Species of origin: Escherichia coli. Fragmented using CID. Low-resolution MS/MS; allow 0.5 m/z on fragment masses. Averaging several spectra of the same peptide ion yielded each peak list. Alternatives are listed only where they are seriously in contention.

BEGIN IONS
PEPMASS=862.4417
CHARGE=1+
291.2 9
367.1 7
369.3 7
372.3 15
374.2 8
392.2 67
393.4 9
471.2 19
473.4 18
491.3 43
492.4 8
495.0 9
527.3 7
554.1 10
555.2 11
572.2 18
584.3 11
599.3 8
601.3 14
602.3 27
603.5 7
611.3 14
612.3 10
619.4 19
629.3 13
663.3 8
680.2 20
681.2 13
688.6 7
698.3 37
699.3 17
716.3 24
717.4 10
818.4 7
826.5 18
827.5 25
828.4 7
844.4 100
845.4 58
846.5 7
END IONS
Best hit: GWQVTGSK (secure, 99%)
PTMs: none; Molecular formula: C38H59N11O12; Calculated mass: 861.4345 Da; Matched intensity: 60%; Protein match: Protein YeeZ (yeeZ, P0AD12); Position in protein: 24-31
Annotated peaks:
y3: 291.2
y4: 392.2
y5: 491.3
y6: 619.4
b4: 471.2
b5: 572.2
b6: 629.3
b7: 716.3
y6-17: 602.3
b6-18: 611.3
b7-18: 698.3
a6 or y6-18: 601.3
precursor-18: 844.4
y4 iso1: 393.4
y5 iso1: 492.4
b7-18 iso1: 699.3
b7 iso1: 717.4